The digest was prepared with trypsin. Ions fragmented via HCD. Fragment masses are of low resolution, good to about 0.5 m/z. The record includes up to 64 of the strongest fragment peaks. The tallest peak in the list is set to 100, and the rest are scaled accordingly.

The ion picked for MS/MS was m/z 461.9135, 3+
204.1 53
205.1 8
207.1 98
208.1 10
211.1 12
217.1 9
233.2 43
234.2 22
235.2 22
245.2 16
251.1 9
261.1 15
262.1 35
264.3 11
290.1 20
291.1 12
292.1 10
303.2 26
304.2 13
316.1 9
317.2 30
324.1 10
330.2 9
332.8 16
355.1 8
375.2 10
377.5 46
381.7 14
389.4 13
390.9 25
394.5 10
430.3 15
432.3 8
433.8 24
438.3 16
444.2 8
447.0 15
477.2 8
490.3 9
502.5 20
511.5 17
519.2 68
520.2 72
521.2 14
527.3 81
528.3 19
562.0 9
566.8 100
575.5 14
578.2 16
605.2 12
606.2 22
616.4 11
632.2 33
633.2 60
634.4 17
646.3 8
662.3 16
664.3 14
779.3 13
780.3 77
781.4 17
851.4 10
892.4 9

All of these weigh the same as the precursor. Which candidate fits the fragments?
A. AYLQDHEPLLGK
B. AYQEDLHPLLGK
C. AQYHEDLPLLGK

B fits best. Matched b and y fragment ions: 8 for A, 13 for B and 6 for C.

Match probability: 0.99
Identified fragments:
- y2, 204.1
- a2, 207.1
- b2-H2O, 217.1
- y5^2+, 264.3
- y3, 317.2
- y6^2+, 332.8
- y7^2+, 389.4
- y4, 430.3
- y8^2+, 447.0
- y9^2+, 511.5
- y5, 527.3
- y5 13C, 528.3
- y10^2+, 575.5
- y6, 664.3
- y8, 892.4